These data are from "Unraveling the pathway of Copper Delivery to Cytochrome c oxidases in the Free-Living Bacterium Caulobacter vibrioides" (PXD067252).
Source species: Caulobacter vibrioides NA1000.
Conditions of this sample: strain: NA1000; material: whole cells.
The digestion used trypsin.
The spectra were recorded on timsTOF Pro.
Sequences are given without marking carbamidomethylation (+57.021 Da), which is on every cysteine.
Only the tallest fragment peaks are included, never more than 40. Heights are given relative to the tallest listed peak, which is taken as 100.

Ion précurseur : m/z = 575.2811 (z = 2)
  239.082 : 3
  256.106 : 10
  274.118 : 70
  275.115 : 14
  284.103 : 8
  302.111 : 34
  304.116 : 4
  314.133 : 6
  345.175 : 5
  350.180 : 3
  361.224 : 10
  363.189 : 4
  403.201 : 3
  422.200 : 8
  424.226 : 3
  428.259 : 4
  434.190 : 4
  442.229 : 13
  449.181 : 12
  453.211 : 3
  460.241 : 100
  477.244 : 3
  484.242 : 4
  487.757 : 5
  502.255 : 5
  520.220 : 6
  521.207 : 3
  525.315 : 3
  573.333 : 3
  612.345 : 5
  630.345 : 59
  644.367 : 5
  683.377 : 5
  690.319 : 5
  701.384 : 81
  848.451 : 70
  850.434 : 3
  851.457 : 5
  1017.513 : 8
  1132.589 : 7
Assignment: DWFAGLPESK
Match confidence: 0.99
Molecular formula: C54H76N12O16
Error: -2.2 ppm
Intensity explained: 80%
Cleavages seen: 5 of 9
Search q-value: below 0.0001
Fragment matches:
363.189,y3
460.241,y4
630.345,y6
701.384,y7
848.451,y8
302.111,b2
449.181,b3
520.220,b4
690.319,b6
345.175,y3-H2O
442.229,y4-H2O
683.377,y7-H2O
1017.513,y9-NH3
284.103,b2-H2O
274.118,a2
314.133,int. PES